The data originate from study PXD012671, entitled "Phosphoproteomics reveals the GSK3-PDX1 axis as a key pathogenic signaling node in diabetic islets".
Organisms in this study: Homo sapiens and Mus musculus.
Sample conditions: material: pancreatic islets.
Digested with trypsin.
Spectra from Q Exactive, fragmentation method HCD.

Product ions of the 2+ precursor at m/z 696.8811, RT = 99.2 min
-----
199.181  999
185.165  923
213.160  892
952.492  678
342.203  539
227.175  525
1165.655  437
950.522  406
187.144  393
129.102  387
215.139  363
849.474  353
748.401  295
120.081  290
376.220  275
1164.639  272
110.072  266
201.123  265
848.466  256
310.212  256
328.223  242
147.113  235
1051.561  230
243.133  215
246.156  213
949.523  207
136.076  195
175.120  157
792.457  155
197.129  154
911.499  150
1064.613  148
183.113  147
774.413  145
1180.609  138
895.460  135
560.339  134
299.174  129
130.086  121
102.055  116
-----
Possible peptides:
#1 VLEVGFGMAIAASK | high, 99%
Modified residues: none; Monoisotopic mass: 1391.7483 Da; Share of listed intensity explained: 42%; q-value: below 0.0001; Protein: Guanidinoacetate N-methyltransferase (GAMT, Q14353); Residues: 64-77; Neutral mass: 1391.748 Da; Order not fixed by the main ion series: V1-L2, G5-F6, G7-M8, A9-I10, A11-S13
Annotation:
mz,ion
185.165,a(2)
213.160,b(2)
952.492,y(10)
342.203,b(3)
129.102,y(1)-H2O
748.401,y(8)
120.081,immonium F
376.220,y(4)
147.113,y(1)
1051.561,y(11)
1180.609,y(12)
560.339,y(6)
130.086,y(1)-NH3
102.055,immonium E